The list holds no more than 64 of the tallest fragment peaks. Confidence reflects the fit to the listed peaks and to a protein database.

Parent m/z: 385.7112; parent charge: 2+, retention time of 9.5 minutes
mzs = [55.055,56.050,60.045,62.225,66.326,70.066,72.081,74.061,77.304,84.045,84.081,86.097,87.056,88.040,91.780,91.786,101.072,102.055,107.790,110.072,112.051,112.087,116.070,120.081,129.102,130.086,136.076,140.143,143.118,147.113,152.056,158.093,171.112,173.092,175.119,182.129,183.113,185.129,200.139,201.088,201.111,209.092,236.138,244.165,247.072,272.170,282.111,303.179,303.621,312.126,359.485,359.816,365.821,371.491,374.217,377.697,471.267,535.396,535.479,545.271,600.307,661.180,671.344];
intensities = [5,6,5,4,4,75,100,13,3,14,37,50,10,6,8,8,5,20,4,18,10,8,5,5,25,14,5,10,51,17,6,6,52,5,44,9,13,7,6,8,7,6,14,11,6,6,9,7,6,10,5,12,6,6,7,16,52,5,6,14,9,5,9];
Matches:
#1 VAEPAQR, 0.99
Theoretical neutral mass: 769.4083 Da; Precursor mass error: -0.5 ppm; Matched intensity: 52%; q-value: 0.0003; Source protein: Copine-6 (Cpne6, Q9Z140); Organism: Mus musculus; Residues the ladder does not order: none
Peaks accounted for: 72.081 is imm(V); 70.066 is imm(P); 471.267 is y4; 171.112 is b2; 143.118 is a2; 175.119 is y1; 102.055 is imm(E); 236.138 is y4++; 84.045 is imm(E-H2O); 671.344 is y6; 600.307 is y5; 201.088 is int. AE; 112.087 is imm(R-NH3); 303.179 is y2; 374.217 is y3; 158.093 is y1-NH3; 173.092 is int. AE-CO; 101.072 is imm(Q)

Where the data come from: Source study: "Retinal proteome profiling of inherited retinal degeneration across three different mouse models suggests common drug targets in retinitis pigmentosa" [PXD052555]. This one is from Mus musculus. Recorded for this sample: material: retina; genotype: wild type; health: healthy; time: postnatal day 38; setting: dark rearing to postnatal day 28, then cyclic light rearing for 9 days; sex: male. The sample was digested using trypsin. The peptide ions were fragmented by HCD; the mass spectrometer was Q Exactive.